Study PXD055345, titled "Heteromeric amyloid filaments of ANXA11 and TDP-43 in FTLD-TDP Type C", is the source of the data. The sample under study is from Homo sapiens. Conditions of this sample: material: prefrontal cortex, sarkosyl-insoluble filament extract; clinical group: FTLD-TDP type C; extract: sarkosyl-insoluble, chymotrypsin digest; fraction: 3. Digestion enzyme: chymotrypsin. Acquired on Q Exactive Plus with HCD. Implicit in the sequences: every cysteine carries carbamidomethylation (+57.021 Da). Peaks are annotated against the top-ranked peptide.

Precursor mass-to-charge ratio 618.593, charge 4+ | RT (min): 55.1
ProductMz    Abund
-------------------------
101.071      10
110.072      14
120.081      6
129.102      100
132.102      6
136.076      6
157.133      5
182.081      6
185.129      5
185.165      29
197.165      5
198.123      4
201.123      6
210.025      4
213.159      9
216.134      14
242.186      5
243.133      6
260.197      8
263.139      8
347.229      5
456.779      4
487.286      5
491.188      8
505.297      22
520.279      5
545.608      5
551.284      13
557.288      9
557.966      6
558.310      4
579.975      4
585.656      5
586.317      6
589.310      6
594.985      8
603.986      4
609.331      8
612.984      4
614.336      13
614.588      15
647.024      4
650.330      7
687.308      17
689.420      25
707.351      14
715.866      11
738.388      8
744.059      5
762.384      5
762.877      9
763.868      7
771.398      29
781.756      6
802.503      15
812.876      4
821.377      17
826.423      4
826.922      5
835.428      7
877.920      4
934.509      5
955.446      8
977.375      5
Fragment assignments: y1 +L at 132.102, y2 +K at 260.197, y3 +S at 347.229, y5 +GT at 505.297, y7 +AL at 689.420, y8 +I at 802.503, y20 3+ at 744.059, y21 3+ +L at 781.756, b2 +KL at 242.186, b11 2+ at 650.330, b12 2+ +N at 707.351, b13 2+ +K at 771.398, b14 2+ +Q at 835.428, b14 3+ at 557.288, b15 3+ +I at 594.985, y5-H2O at 487.286, y9-H2O 2+ at 456.779, b14-H2O 2+ at 826.423, b14-NH3 2+ at 826.922, prec-NH3 4+ at 614.336, Imm-Q at 101.071, prec-NH3 4+ iso1 at 614.588
Ranking:
#1 KLEVQATDREENKQIALGTSKL, very high
Modified residues: none | Chemical formula: C105H183N31O37 | Monoisotopic mass: 2470.3391 Da | Matched intensity: 36% | Protein match: DNA topoisomerase 1 (TOP1, P11387) | Location: 700-721 | Peptide ends: one end was not made by the enzyme